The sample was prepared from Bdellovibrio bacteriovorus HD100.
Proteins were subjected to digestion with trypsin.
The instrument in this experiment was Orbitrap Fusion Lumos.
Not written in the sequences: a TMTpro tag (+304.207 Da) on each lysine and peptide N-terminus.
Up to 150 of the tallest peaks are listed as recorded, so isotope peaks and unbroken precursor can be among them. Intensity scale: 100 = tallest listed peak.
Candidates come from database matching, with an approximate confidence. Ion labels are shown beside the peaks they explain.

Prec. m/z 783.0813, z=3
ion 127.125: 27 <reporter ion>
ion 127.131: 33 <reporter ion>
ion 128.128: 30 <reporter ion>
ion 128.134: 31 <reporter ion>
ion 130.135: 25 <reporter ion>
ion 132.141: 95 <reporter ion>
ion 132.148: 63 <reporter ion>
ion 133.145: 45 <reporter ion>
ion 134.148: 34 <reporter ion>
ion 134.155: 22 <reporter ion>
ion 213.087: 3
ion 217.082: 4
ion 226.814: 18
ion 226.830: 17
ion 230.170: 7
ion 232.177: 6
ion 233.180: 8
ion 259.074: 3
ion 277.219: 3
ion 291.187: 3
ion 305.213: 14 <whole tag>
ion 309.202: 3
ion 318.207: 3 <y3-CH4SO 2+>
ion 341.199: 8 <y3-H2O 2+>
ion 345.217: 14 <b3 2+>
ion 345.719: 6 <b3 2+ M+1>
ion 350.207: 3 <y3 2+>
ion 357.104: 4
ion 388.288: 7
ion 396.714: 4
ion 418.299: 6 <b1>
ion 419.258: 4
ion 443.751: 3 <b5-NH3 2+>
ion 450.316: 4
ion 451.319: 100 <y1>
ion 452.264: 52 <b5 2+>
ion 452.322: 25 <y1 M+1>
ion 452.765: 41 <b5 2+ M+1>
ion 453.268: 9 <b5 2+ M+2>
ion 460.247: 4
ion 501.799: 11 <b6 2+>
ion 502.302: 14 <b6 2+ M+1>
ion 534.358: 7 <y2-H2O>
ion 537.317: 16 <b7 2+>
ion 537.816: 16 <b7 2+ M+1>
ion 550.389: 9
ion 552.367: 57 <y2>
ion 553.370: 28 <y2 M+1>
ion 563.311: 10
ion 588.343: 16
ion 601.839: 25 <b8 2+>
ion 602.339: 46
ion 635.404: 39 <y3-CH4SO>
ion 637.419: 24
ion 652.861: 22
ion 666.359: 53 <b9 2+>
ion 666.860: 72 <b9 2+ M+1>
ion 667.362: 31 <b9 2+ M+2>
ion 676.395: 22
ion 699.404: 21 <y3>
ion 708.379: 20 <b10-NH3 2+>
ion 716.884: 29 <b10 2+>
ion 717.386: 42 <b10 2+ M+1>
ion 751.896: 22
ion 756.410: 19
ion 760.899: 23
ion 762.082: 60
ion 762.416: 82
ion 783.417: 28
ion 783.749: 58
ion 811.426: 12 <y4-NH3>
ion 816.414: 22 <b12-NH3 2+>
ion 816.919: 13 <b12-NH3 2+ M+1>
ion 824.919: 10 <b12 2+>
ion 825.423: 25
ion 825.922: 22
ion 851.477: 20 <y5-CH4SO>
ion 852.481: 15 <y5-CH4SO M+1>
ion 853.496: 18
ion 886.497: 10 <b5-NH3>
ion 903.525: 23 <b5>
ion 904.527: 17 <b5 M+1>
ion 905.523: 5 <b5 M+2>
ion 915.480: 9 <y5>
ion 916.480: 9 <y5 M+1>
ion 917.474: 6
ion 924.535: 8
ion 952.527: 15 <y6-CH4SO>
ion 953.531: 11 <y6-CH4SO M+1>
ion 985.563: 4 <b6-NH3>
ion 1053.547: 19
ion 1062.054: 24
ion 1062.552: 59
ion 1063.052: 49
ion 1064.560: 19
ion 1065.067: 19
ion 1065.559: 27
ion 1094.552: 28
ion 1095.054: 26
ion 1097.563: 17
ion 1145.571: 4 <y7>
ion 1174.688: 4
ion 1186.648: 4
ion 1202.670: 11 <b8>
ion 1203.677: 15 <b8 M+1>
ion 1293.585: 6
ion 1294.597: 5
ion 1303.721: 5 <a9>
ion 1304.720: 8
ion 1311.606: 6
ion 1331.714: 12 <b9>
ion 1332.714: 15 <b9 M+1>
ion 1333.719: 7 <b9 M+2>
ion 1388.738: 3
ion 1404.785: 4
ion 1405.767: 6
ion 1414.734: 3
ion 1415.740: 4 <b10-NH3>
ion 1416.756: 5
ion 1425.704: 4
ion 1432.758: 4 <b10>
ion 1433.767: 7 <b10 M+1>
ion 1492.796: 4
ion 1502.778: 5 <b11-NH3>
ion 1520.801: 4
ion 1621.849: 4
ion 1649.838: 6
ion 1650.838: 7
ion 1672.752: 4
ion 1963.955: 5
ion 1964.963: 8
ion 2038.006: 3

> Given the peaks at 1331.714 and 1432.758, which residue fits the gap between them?
Subtraction gives 101.044, which matches the residue mass of threonine (T) (101.048).

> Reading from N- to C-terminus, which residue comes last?
Lysine, written K.

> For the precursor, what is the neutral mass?
Neutral mass = 3 × (m/z − 1.00728) = 2346.222 Da.

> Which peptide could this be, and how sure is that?
IRDVDVAEETSEM(+15.99)TK - 0.99

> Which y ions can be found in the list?
y1, y2, y3, y5 and y7.